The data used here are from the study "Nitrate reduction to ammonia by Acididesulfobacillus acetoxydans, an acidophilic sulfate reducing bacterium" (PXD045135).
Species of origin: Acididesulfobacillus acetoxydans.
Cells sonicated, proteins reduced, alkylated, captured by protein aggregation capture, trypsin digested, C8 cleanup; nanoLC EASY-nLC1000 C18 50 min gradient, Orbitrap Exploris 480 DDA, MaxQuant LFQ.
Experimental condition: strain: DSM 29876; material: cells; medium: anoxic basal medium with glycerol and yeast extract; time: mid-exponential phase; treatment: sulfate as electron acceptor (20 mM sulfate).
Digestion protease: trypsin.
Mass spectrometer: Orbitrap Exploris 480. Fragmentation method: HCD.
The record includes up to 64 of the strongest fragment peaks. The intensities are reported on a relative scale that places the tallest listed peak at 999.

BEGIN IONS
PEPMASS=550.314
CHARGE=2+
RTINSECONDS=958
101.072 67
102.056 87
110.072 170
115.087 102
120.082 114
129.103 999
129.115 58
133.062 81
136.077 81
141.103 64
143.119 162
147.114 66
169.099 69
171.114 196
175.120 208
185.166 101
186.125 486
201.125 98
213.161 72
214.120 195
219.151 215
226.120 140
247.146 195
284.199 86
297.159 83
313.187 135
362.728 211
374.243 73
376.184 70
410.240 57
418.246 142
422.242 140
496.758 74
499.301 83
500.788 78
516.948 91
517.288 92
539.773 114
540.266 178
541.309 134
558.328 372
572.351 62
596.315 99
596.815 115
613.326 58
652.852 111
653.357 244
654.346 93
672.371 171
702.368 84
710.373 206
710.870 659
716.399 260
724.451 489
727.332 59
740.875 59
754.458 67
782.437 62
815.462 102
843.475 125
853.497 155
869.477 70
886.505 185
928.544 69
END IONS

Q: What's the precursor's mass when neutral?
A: A neutral mass of 1098.613 Da follows from (m/z − 1.00728) × 2.

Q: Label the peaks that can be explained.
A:
  133.062 y1 +N
  374.243 y3 +KL
  558.328 y5 +PS
  672.371 y6 +N
  886.505 y8 +TL
  214.120 b2 +NV
  869.477 y8-NH3
  297.159 b3-H2O
  410.240 b4-H2O
  186.125 a2
  541.309 precursor-H2O(2+)
  313.187 internal PSK

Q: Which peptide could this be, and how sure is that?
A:
1) NVTLNPSKLN, probability 0.99

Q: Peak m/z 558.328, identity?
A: The peak at m/z 558.328 is y5: the last 5 residues (PSKLN), charge 1+.

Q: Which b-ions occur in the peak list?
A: b2.

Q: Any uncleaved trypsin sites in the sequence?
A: The enzyme failed to cut after K8, giving a count of 1.

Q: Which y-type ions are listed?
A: y1, y3, y5, y6 and y8.